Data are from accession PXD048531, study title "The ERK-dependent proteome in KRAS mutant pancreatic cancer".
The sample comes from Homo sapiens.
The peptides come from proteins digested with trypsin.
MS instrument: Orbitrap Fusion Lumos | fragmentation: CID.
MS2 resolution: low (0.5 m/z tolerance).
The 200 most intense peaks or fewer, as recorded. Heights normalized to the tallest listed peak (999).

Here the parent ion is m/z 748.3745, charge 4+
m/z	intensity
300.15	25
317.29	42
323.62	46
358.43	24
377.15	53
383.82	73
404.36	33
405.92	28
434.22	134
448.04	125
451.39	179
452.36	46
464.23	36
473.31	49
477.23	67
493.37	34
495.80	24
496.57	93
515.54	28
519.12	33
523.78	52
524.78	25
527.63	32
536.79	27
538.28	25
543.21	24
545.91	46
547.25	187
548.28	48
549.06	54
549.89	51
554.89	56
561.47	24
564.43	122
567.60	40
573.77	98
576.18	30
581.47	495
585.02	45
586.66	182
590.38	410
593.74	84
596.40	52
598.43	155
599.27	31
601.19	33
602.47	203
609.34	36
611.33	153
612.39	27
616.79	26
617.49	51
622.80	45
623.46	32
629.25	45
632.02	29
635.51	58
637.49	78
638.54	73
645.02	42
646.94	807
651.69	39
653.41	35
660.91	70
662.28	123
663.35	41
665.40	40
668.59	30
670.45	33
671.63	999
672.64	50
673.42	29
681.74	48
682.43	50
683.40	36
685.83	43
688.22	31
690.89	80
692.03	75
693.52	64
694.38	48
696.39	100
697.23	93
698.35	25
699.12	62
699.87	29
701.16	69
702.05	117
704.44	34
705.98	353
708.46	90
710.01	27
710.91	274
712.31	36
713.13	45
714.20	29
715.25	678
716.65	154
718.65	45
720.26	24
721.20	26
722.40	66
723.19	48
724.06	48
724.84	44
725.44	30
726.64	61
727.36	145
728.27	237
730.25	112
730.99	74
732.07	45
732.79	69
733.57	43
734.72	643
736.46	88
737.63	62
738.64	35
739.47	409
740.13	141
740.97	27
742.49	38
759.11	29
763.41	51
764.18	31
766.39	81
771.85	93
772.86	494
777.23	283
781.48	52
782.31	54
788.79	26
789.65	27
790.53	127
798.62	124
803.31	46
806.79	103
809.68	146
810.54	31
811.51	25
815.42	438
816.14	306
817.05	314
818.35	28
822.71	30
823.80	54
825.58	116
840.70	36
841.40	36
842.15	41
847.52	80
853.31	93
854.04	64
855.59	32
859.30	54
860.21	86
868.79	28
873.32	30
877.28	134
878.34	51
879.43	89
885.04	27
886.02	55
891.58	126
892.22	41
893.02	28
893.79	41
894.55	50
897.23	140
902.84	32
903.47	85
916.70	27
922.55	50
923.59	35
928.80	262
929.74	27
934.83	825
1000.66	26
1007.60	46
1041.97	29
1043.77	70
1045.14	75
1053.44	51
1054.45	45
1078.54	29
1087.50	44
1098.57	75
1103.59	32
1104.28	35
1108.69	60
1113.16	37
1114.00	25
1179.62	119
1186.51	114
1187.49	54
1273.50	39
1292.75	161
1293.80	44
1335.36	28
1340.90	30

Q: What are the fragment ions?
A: 451.39 = y1 +K[TMTpro], 598.43 = y2 +F, 766.39 = y4 +PA, 448.04 = y5²⁺ +Q, 496.57 = y6²⁺ +P, 816.14 = y12²⁺, 903.47 = y14²⁺ +SS, 602.47 = y14³⁺, 734.72 = y18³⁺, 777.23 = y19³⁺ +Q, 853.31 = y21³⁺ +LD, 934.83 = y23³⁺ +ED, 434.22 = b3 +[Acetyl]-M[Oxidation]ED, 547.25 = b4 +L, 662.28 = b5 +D, 877.28 = b7 +QS, 1087.50 = b9 +PL, 1186.51 = b10 +V, 1273.50 = b11 +S, 825.58 = b15²⁺, 671.63 = y9²⁺ or b12-H2O²⁺, 715.25 = b13-H2O²⁺ or y10²⁺, 772.86 = b14-H2O²⁺ or y11²⁺, 452.36 = y1 13C, 548.28 = b4 13C, 599.27 = y2 13C, 663.35 = b5 13C, 878.34 = b7 13C, 1187.49 = b10 13C

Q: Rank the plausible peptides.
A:
- [Acetyl]-M[Oxidation]EDLDQSPLVSSSDSPPRPQPAFK[TMTpro], confident

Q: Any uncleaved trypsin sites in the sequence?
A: No site was missed.

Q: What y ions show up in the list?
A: y1, y2, y4, y5, y6, y12, y14, y18, y19, y21 and y23.

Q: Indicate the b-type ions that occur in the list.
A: b3, b4, b5, b7, b9, b10, b11 and b15.